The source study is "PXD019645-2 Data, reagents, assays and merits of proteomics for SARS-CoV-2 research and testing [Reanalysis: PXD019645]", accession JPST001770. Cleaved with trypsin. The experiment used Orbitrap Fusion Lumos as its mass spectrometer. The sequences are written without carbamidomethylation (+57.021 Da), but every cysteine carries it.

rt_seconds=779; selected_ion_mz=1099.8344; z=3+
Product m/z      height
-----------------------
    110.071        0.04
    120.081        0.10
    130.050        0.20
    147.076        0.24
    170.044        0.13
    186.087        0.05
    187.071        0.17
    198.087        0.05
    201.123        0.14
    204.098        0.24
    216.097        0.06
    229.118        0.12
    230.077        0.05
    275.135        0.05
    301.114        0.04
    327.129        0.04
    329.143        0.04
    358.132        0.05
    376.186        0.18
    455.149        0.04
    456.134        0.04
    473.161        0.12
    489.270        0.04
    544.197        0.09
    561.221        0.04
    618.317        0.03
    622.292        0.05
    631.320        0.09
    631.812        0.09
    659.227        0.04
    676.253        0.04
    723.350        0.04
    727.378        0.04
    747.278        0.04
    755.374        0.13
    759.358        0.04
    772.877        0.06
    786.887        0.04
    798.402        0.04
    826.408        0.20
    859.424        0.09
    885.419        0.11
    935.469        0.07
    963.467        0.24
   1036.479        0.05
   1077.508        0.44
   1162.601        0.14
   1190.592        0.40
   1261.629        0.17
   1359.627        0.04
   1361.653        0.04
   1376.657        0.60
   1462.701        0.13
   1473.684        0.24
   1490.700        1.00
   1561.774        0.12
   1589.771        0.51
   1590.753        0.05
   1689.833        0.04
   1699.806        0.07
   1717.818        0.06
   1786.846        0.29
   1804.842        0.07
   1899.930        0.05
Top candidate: DLFLEHAHNLADNVQSISTENTTADGDNAGQ
Posterior probability: 99%
Modifications: none; Share of listed intensity explained: 88%; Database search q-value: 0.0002; Observed mass: 3296.481 Da; Stretches of unproven order: D1-L2, I17-A24, G26-N28
Fragment annotation: 147.076 y1 +Q, 204.098 y2 +G, 275.135 y3 +A, 561.221 y6 +GDN, 676.253 y7 +D, 229.118 b2 +DL, 376.186 b3 +F, 489.270 b4 +L, 618.317 b5 +E, 755.374 b6 +H, 826.408 b7 +A, 963.467 b8 +H, 1077.508 b9 +N, 1190.592 b10 +L, 1261.629 b11 +A, 631.320 b11++, 1376.657 b12 +D, 1490.700 b13 +N, 1589.771 b14 +V, 1717.818 b15 +Q, 859.424 b15++, 1804.842 b16 +S, 130.050 y1-NH3, 186.087 y2-H2O, 187.071 y2-NH3, 544.197 y6-NH3, 659.227 y7-NH3, 1359.627 b12-NH3, 1473.684 b13-NH3, 1699.806 b15-H2O, 1786.846 b16-H2O, 1899.930 b17-H2O, 201.123 a2, 727.378 a6, 935.469 a8, 1162.601 a10, 1462.701 a13, 1561.774 a14, 1689.833 a15, 198.087 internal QS-H2O, 216.097 internal QS, 230.077 internal DN, 301.114 internal ADN, 329.143 internal DNV, 358.132 internal GDNA, 110.071 immonium H, 120.081 immonium F